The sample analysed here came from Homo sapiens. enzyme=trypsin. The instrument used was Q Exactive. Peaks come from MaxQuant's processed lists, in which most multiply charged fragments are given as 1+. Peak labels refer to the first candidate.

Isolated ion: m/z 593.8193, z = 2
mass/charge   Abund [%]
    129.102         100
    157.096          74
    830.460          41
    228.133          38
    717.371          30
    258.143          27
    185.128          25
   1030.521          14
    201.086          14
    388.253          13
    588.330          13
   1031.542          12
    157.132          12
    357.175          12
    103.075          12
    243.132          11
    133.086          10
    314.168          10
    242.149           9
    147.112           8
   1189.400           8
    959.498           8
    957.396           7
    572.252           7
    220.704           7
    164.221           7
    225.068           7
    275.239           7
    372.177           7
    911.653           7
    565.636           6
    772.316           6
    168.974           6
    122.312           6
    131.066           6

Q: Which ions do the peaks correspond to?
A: 147.112: y(1), 388.253: y(3), 588.330: y(5), 717.371: y(6), 830.460: y(7), 959.498: y(8), 1030.521: y(9), 157.096: b(1), 228.133: b(2), 357.175: b(3), 258.143: y(2)-NH3, 129.102: a(1), 157.132: int(AL-CO), 185.128: int(AL), 201.086: int(AE), 242.149: int(LQ), 243.132: int(EL), 314.168: int(AEL), 372.177: int(ELE)

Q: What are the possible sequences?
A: (carb)-LAELEEALQK (strong, 85%)